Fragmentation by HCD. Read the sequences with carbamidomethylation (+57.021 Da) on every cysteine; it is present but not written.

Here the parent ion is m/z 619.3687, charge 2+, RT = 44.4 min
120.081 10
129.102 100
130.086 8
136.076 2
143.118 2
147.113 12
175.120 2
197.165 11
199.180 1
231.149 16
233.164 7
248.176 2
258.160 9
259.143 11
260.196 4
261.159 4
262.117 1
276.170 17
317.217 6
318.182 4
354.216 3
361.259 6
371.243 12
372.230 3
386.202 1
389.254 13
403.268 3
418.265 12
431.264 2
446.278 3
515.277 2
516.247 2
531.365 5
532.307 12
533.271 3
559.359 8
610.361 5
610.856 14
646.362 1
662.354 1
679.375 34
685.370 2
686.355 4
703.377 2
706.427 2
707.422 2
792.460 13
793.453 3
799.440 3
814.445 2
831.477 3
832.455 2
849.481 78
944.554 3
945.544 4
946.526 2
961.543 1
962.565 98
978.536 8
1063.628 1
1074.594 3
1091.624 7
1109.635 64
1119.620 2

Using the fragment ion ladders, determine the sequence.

The precursor has m/z 619.3687 and charge 2+, which gives a neutral mass of 1236.723 Da.

For the y series, read from the C-terminus and start from water plus a proton (19.018):
y1 147.113: +128.095 = K
y2 260.196: +113.083 = L/I
y3 317.217: +57.021 = G
y4 418.265: +101.048 = T
y5 532.307: +114.042 = N
y6 679.375: +147.068 = F
y7 792.460: +113.085 = L/I
y8 849.481: +57.021 = G
y9 962.565: +113.084 = L/I
y10 1109.635: +147.070 = F
Subtract the last y ion from the whole peptide (MH+): 128.10 = K

The b ladder begins at 1.007 (a proton) and is read from the N-terminus:
b2 276.170: +275.163 = a gap that fits F + K (order open)
b3 389.254: +113.084 = L/I
b4 446.278: +57.024 = G
b5 559.359: +113.081 = L/I
b6 706.427: +147.068 = F
b(n) 978.536: +272.109 = a gap of unknown composition
b(n) 1091.624: +113.088 = L/I
Beyond the last b ion, up to the whole peptide (MH+, less water): 128.10 = K

The peptide that matches is KFLGIFNTGLK, with a calculated mass of 1236.723 Da. Caveat: nothing in these steps tells L from I.

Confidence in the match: 99%
Fragment matches: y_1+ at 147.113 | y_2+ at 260.196 | y_3+ at 317.217 | y_4+ at 418.265 | y_5+ at 532.307 | y_6+ at 679.375 | y_7+ at 792.460 | y_8+ at 849.481 | y_9+ at 962.565 | y_10+ at 1109.635 | b_2+ at 276.170 | b_3+ at 389.254 | b_4+ at 446.278 | b_5+ at 559.359 | b_6+ at 706.427 | b_9+ at 978.536 | b_10+ at 1091.624 | y_1-H2O+ at 129.102 | y_1-NH3+ at 130.086 | y_5-NH3+ at 515.277 | y_6-NH3+ at 662.354 | y_8-H2O+ at 831.477 | y_8-NH3+ at 832.455 | y_9-H2O+ at 944.554 | y_9-NH3+ at 945.544 | b_2-H2O+ at 258.160 | b_2-NH3+ at 259.143 | b_3-H2O+ at 371.243 | b_3-NH3+ at 372.230 | b_10-NH3+ at 1074.594 | a_2+ at 248.176 | a_3+ at 361.259 | a_5+ at 531.365 | a_10+ at 1063.628 | prec-H2O++ at 610.361 | prec-NH3++ at 610.856 | internal-FL-CO at 233.164 | internal-FL at 261.159 | internal-FN at 262.117 | internal-FLG at 318.182 | internal-NTGL at 386.202 | internal-FLGI at 431.264 | immonium F at 120.081